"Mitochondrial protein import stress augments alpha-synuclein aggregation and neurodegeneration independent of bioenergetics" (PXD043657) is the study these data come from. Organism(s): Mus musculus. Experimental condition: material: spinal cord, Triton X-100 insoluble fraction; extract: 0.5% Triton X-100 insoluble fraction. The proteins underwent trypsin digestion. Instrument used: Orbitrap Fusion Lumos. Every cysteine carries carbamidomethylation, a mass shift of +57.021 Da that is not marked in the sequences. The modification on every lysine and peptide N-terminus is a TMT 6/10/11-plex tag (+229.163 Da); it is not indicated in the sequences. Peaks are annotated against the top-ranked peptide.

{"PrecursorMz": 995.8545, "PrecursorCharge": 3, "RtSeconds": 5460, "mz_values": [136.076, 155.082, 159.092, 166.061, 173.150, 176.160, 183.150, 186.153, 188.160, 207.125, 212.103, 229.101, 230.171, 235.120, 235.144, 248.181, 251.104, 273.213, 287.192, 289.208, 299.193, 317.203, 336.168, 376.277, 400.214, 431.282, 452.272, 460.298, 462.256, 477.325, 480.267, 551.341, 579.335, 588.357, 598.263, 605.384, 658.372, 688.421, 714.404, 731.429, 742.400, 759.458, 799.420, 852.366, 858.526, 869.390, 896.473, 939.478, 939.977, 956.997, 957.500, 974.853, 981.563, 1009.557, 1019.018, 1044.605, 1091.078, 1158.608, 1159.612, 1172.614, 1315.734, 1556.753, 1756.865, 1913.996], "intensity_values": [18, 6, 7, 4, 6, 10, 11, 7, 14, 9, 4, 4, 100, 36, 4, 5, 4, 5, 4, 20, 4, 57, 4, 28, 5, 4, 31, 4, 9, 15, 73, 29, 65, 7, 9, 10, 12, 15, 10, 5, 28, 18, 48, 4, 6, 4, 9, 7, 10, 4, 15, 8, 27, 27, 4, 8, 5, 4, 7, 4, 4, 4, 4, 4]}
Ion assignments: 376.277 = y1 +K; 477.325 = y2 +T; 605.384 = y3 +Q; 317.203 = b1 +S; 480.267 = b2 +Y; 579.335 = b3 +V; 742.400 = b4 +Y; 799.420 = b5 +G; 896.473 = b6 +P; 1009.557 = b7 +I; 939.478 = b14++; 460.298 = y2-NH3; 588.357 = y3-NH3; 688.421 = y4-CH4SO; 759.458 = y5-CH4SO; 858.526 = y6-CH4SO; 1044.605 = y7-CH4SO; 1315.734 = y9-CH4SO; 462.256 = b2-H2O; 289.208 = a1; 452.272 = a2; 551.341 = a3; 714.404 = a4; 981.563 = a7; 155.082 = int. GP; 207.125 = int. PH-CO; 235.120 = int. PH; 336.168 = int. PHT; 598.263 = int. PHTFD; 136.076 = imm Y; 159.092 = imm W; 230.171 = cleaved tag; 939.977 = b14++ iso1
Putative peptide: SYVYGPIPHTFDRDWVAM[+15.9949]QTK [near certain, 99%]
Chemical formula: C132[13C]8H207N31[15N]2O37S
Calculated mass: 2984.5260 Da
Mass error: +5.2 ppm
Explained intensity: 80%
Bond coverage: 11 of 20
Taxon: Mus musculus
Precursor neutral mass: 2984.542 Da
Order not fixed by the main ion series: P8-D14, W15-M18